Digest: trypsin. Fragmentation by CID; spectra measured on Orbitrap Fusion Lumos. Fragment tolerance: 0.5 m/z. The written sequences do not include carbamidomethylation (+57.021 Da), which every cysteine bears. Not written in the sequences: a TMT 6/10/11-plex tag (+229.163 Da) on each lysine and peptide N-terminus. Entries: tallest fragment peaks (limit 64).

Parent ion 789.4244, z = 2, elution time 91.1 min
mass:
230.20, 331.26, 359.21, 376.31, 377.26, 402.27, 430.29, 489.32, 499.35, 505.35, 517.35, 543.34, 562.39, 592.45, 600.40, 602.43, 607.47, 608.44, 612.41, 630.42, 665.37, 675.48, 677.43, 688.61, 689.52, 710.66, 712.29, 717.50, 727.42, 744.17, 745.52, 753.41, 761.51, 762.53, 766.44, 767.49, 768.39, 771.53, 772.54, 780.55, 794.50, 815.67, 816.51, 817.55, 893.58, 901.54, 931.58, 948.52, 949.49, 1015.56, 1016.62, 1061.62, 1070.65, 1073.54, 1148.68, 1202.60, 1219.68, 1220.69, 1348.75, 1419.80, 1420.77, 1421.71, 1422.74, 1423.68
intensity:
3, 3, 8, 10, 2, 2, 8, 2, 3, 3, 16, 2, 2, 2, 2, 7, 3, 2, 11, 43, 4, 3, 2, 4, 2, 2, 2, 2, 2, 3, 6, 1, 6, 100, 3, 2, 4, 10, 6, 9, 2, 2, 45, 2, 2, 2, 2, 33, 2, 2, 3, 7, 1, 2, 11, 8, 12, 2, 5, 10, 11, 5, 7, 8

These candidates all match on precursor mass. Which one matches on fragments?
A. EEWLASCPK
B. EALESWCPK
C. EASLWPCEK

Answer: C
Totals of matched b and y ions: 4 for A, 7 for B and 15 for C.

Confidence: very high
Peak identities: 331.26 (a1), 376.31 (y1), 377.26 (y1 isotope), 402.27 (a2), 430.29 (b2), 489.32 (a3), 499.35 (b3-H2O), 505.35 (y2), 517.35 (b3), 602.43 (a4), 612.41 (b4-H2O), 630.42 (b4), 665.37 (y3), 745.52 (y4-NH3), 762.53 (y4), 780.55 (parent-H2O^2), 816.51 (b5), 817.55 (b5 isotope), 948.52 (y5), 949.49 (y5 isotope), 1061.62 (y6), 1073.54 (b7), 1148.68 (y7), 1202.60 (b8), 1219.68 (y8), 1220.69 (y8 isotope)